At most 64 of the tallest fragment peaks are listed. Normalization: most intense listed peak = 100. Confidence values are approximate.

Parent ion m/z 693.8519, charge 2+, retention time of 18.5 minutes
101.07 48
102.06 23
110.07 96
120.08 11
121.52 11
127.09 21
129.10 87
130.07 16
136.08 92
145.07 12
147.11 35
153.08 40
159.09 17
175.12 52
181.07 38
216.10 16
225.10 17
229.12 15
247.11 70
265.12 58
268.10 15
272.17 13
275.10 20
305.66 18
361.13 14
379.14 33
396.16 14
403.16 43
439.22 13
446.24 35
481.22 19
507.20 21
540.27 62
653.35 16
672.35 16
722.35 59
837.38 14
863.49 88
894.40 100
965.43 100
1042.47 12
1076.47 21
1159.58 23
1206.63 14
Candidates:
- (+43.01)-HSQQPLITYEK (good)
Mods: carbamylation on the N-terminus; Theoretical neutral mass: 1385.6939 Da; Mass error: -3.4 ppm; Share of listed intensity explained: 47%; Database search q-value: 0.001; Taxon: Mus musculus; Order not shown by the fragments: P5-L6, Y9-E10
Fragment annotation:
101.07,imm Q
102.06,imm E
110.07,imm H
129.10,y1-H2O
136.08,imm Y
147.11,y1
153.08,a1
181.07,b1
268.10,b2
379.14,b3-NH3
396.16,b3
439.22,y3
507.20,b4-NH3
540.27,y4
653.35,y5
863.49,y7
1206.63,y10

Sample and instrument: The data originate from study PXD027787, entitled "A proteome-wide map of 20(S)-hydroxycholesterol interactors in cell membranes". Taxonomy: Mus musculus. Recorded for this sample: strain: NIH3T3; material: cell lysate; extract: biotinylated 20(S)-hydroxycholesterol probe pulldown. The peptides come from proteins digested with trypsin. Dissociation method: HCD.